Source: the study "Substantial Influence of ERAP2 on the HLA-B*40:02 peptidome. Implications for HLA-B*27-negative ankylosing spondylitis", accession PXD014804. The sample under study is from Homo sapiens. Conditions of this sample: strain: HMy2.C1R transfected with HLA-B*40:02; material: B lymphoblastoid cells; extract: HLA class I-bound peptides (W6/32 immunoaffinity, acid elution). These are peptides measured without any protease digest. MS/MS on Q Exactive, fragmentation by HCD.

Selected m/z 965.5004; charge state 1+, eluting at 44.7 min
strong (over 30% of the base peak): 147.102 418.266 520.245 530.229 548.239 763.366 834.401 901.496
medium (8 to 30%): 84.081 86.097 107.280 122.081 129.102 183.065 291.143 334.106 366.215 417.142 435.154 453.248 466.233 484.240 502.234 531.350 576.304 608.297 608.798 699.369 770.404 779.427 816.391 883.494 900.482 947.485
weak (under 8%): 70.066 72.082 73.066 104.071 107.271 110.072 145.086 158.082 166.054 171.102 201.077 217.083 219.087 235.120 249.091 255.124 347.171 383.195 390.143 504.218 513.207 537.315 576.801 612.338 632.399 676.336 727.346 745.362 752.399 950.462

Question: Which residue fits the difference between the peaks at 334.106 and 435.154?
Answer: Gap: 101.048 | Match: threonine (T) | Residue mass: 101.048

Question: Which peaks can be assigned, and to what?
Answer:
418.266,y4
531.350,y5
632.399,y6
779.427,y7
334.106,b3
435.154,b4
548.239,b5
676.336,b6
763.366,b7
834.401,b8
417.142,b4-H2O
484.240,b5-CH4SO
530.229,b5-H2O
612.338,b6-CH4SO
699.369,b7-CH4SO
745.362,b7-H2O
770.404,b8-CH4SO
816.391,b8-H2O
520.245,a5
901.496,precursor-CH4SO
947.485,precursor-H2O
84.081,imm K-NH3
86.097,imm L/I

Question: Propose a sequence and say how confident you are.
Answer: GEM[Oxidation]TLKSAL
Reliability: 99%
Runners-up: none found